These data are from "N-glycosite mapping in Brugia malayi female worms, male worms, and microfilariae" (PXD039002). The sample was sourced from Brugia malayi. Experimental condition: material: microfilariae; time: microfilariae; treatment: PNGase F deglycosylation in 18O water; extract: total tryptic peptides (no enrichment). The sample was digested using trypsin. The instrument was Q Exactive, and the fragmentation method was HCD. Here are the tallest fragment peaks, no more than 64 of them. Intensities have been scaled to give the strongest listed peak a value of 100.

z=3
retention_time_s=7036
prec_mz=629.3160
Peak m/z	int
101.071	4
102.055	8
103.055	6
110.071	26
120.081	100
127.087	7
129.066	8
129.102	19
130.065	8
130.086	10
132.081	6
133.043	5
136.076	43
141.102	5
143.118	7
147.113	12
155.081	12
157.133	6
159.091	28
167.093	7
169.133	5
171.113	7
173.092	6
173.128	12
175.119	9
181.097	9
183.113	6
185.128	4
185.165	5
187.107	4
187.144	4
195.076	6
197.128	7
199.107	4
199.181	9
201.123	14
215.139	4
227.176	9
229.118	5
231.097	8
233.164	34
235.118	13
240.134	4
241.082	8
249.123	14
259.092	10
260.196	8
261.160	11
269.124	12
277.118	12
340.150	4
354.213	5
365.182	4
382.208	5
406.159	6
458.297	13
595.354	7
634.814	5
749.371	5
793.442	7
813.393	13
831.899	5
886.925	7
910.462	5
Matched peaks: 102.055: imm. E | 110.071: imm. H | 120.081: imm. F | 129.102: y(1)-H2O | 130.086: y(1)-NH3 | 143.118: internal VA-CO | 147.113: y(1) | 155.081: internal AT-H2O | 159.091: imm. W | 171.113: internal VA | 173.092: internal AT | 181.097: internal PT-H2O | 187.144: internal TL-CO | 197.128: internal TL-H2O | 199.107: internal PT | 201.123: internal EV-CO | 215.139: internal TL | 229.118: internal EV | 231.097: internal EE-CO | 233.164: a(2) | 235.118: internal HP | 241.082: internal EE-H2O | 249.123: internal FE-CO | 259.092: internal EE | 260.196: y(2) | 261.160: b(2) | 277.118: internal FE | 382.208: y(7)-H2O 2+ | 406.159: internal FEE | 458.297: y(4) | 595.354: y(5) | 634.814: y(11) 2+ | 813.393: y(14) 2+ | 886.925: y(15) 2+ | 910.462: y(8)
Call: IFEEVATWEADHPTLK
Assignment confidence: 99%
Mods: none; Calculated monoisotopic mass: 1884.9258 Da; Explained intensity: 68%; Cleavages seen: 8 of 15; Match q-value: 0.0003; From protein: BMA-SNAP-1, isoform f (Bma-snap-1, A0A1P6BWA9); Neutral mass: 1884.926 Da